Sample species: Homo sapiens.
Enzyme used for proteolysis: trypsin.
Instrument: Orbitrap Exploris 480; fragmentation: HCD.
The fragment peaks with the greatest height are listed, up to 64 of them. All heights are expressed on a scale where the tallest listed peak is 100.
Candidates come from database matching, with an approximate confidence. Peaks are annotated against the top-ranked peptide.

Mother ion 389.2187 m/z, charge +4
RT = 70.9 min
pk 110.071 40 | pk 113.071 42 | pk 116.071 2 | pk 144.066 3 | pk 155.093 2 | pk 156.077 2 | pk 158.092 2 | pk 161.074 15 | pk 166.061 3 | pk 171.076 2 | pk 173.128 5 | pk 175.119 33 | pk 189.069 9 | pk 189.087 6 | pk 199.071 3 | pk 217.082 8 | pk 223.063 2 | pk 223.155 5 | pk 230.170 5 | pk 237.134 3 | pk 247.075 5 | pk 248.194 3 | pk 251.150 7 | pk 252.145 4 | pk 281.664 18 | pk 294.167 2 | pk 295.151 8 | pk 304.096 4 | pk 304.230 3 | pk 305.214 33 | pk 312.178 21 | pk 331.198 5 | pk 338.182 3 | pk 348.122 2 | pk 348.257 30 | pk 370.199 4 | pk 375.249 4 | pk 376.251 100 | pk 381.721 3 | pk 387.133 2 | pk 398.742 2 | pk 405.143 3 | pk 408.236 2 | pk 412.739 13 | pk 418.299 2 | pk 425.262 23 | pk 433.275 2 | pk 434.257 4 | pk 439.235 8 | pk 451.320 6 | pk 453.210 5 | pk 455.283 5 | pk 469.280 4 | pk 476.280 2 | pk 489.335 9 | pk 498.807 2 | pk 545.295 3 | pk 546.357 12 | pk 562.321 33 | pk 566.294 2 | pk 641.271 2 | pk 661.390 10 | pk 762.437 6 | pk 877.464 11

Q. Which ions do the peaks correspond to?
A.
imm. H: 110.071
y1-NH3: 158.092
GM-CO internal: 161.074
y1: 175.119
GM internal: 189.069
DT-CO internal: 189.087
DT-H2O internal: 199.071
DT internal: 217.082
HI-CO internal: 223.155
VH internal: 237.134
MD internal: 247.075
HI internal: 251.150
y4 2+: 281.664
y2-H2O: 294.167
y2-NH3: 295.151
GMD internal: 304.096
intact tag: 305.214
y2: 312.178
y5 2+: 331.198
TVH internal: 338.182
MDT internal: 348.122
a1: 348.257
b1: 376.251
y6 2+: 381.721
GMDT internal: 405.143
y3-NH3: 408.236
y3: 425.262
y7 2+: 439.235
DTVH internal: 453.210
b2: 489.335
y4-NH3: 545.295
b3: 546.357
y4: 562.321
y5: 661.390
y6: 762.437
y7: 877.464

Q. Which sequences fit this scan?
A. [+304.2071]-ALGMDTVHIHR (confidence 0.99)

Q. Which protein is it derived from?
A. 5-oxoprolinase (OPLAH, O14841), residues 502 to 512.

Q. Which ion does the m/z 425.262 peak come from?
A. m/z: 425.262 | Ion: y3 | Description: the last 3 residues (IHR), charge 1+

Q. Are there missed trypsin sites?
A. None.

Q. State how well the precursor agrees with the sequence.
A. From the calculated m/z, 389.2190, an error of -0.8 ppm follows.